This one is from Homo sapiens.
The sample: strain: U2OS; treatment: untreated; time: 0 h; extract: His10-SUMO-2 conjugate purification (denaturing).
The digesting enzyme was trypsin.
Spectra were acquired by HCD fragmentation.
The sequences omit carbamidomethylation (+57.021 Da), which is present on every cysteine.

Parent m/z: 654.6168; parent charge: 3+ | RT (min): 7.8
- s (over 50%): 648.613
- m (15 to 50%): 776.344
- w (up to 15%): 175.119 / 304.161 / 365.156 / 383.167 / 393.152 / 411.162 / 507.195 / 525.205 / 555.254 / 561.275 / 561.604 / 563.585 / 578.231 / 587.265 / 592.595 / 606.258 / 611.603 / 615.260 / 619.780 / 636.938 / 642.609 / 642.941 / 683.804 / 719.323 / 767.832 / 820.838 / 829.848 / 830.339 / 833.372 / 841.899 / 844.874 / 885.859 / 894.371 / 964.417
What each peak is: y1 175.119, y2 304.161, y9 2+ 555.254, y10 2+ 619.780, y11 2+ 683.804, y12 2+ 719.323, y13 2+ 776.344, y14 2+ 844.874, y14 3+ 563.585, y15 3+ 592.595, y16 3+ 611.603, b4 411.162, b5 525.205, b15 2+ 829.848, b16 2+ 894.371, y7-NH3 833.372, y8-NH3 964.417, y13-NH3 2+ 767.832, b4-H2O 393.152, b5-H2O 507.195, b6-H2O 578.231, b15-H2O 2+ 820.838, b16-NH3 2+ 885.859, a4 383.167, p-H2O 3+ 648.613
Peptide: EGSHNAQEQMSSSREER
Confidence in the match: high
Modifications: none
Elemental formula: C74H120N28O33S
Calculated mass: 1960.8293 Da
Mass error: -0.4 ppm
Share of listed intensity explained: 86%
Cleavages seen: 10 of 16
Protein's organism: Homo sapiens
Neutral mass: 1960.829 Da
Residues whose order the peaks leave open: Q9-E15